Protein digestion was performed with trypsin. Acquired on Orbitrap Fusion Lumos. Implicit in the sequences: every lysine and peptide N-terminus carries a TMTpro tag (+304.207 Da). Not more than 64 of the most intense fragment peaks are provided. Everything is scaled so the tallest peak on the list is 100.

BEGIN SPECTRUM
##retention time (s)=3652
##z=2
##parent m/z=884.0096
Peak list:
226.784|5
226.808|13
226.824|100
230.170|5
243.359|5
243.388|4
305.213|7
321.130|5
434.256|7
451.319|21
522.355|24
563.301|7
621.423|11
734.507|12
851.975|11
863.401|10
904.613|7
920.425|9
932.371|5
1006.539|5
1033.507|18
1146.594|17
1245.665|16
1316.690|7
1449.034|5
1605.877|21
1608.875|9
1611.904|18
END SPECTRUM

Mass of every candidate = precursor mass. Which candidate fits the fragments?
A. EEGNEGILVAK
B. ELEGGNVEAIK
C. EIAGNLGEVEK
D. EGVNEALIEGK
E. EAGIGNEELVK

(A)
Ion matches (b and y): 13 for A, 3 for B, 3 for C, 3 for D and 3 for E.

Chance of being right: 99%
Assigned peaks:
cleaved tag: 305.213
b1: 434.256
y1: 451.319
y2: 522.355
b2: 563.301
y3: 621.423
y4: 734.507
b5: 863.401
y6: 904.613
b6: 920.425
b7: 1033.507
b8: 1146.594
b9: 1245.665
b10: 1316.690